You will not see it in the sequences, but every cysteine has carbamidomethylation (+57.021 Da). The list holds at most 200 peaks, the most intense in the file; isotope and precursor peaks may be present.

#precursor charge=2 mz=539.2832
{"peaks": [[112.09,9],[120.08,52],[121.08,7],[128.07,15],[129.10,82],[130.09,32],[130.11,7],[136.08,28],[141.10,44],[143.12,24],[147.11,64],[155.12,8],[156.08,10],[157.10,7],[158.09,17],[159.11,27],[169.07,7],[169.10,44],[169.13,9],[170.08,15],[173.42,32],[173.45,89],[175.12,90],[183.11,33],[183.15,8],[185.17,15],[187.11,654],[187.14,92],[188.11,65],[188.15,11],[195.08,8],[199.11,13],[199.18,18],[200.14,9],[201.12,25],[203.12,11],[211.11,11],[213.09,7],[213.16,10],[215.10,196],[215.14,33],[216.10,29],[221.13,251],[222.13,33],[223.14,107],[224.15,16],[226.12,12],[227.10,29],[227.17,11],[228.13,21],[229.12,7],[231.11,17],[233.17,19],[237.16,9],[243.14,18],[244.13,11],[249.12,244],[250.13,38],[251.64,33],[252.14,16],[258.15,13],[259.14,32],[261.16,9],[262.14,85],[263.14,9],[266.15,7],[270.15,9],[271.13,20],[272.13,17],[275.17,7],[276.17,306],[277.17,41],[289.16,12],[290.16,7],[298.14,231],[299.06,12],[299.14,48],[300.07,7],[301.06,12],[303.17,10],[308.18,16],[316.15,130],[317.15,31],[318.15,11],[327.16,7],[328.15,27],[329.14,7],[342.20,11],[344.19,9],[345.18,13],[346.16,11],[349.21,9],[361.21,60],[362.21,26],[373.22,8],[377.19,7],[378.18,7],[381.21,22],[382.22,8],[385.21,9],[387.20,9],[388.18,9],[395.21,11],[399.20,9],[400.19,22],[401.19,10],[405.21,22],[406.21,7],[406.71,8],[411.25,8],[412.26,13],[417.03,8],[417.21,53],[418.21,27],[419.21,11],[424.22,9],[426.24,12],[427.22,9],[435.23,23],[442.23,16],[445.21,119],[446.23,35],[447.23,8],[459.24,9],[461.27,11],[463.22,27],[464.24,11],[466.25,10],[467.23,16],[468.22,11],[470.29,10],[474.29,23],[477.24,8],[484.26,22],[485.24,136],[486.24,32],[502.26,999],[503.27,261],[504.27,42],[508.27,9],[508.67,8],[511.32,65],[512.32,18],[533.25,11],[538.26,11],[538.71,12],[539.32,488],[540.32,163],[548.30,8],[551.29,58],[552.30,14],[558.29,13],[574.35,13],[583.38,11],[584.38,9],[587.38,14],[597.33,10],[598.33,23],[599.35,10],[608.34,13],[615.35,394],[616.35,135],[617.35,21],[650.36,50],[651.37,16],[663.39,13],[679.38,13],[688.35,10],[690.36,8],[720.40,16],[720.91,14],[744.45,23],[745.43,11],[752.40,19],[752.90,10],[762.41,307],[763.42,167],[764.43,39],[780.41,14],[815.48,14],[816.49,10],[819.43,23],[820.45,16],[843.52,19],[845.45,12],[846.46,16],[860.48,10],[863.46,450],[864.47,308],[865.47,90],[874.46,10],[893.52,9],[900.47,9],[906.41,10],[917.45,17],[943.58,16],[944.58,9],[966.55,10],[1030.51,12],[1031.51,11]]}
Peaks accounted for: 175.12 y1, 276.17 y2, 405.21 y3, 502.26 y4, 251.64 y4^2+, 615.35 y5, 308.18 y5^2+, 762.41 y6, 863.46 y7, 215.10 b2, 316.15 b3, 463.22 b4, 158.09 y1-NH3, 258.15 y2-H2O, 259.14 y2-NH3, 387.20 y3-H2O, 388.18 y3-NH3, 484.26 y4-H2O, 485.24 y4-NH3, 597.33 y5-H2O, 598.33 y5-NH3, 845.45 y7-H2O, 298.14 b3-H2O, 445.21 b4-H2O, 558.29 b5-H2O, 187.11 a2, 435.23 a4, 183.11 VT-H2O internal, 199.11 PE-CO internal, 201.12 VT internal, 221.13 TF-CO internal, 227.10 PE internal, 231.11 TF-H2O internal, 249.12 TF internal, 362.21 TFI internal, 112.09 immonium R-NH3, 120.08 immonium F, 121.08 immonium F M+1, 188.11 a2 M+1, 222.13 TF-CO internal M+1, 250.13 TF internal M+1, 252.14 y4^2+ M+1, 277.17 y2 M+1, 317.15 b3 M+1, 406.21 y3 M+1, 486.24 y4-NH3 M+1, 503.27 y4 M+1, 504.27 y4 M+2, 616.35 y5 M+1, 617.35 y5 M+2, 763.42 y6 M+1, 764.43 y6 M+2, 864.47 y7 M+1, 865.47 y7 M+2
Leading candidate: N[Deamidated]VTFIPETR
ID confidence: high
PTMs: deamidation on N1
Chemical formula: C48H76N12O16
Mass error: +1.5 ppm
Bond coverage: 7 of 8
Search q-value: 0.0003
Protein match: Phosphoglycerate kinase (pgk, Q8RFN7)
Position in protein: 87-95
Taxon: Fusobacterium nucleatum
Neutral mass: 1076.552 Da

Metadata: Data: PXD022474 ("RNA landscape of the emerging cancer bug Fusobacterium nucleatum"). Sample from Fusobacterium nucleatum subsp. nucleatum ATCC 23726. The study maps the RNA landscape of Fusobacterium nucleatum and tests the regulatory sRNA FoxI by proteomics. Total protein or outer membrane fractions were analysed from bacteria carrying an empty vector, a FoxI overexpression plasmid, or a plasmid expressing the mutant FoxI-3C, with a gel region of interest analysed. Sample conditions: strain: ATCC 23726. The digesting enzyme was trypsin. Fragment spectra were generated by HCD and measured on Orbitrap Fusion.